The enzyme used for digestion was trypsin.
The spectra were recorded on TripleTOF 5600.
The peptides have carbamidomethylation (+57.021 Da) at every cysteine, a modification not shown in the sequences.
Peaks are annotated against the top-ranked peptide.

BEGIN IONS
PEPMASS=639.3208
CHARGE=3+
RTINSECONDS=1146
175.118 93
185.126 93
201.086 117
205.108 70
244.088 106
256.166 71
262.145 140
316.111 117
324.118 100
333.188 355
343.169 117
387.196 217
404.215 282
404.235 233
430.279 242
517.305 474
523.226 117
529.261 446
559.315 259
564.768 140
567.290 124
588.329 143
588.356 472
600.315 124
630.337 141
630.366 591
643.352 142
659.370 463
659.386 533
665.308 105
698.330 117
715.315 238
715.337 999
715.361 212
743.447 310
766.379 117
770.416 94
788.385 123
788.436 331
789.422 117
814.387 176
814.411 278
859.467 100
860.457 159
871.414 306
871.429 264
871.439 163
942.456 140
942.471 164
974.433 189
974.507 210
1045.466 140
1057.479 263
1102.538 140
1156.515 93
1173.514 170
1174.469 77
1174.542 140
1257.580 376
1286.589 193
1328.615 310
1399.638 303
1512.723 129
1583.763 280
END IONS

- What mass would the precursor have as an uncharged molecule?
  Neutral mass = 3 × (m/z − 1.00728) = 1914.941 Da.

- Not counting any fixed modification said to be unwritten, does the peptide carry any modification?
  No modification to report.

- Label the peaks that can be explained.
  - y_1, 175.12
- internal-EA, 201.09
- internal-AAI, 256.17
- y_3, 333.19
- b_3, 387.20
- y_5, 517.31
- b_12²⁺, 564.77
- y_6, 588.36
- b_6, 600.32
- y_7, 659.39
- b_7, 715.34
- y_8-H2O, 770.42
- y_8, 788.44
- b_8, 814.41
- y_9, 859.47
- b_19²⁺, 871.41
- b_9, 871.43
- b_10, 942.47
- y_10, 974.51
- b_11, 1057.48
- y_12, 1102.54
- b_13, 1257.58
- b_14, 1328.62
- b_15, 1399.64
- b_16, 1512.72
- b_17, 1583.76

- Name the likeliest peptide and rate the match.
  RTEAAADVGADAEAAIAASR
Probability correct: 0.99
Probably co-isolated: ALSEGHTYDAQIAELAAR (3+), giving y_4 430.28, y_7 743.45, b_10 1045.47, b_11 1173.51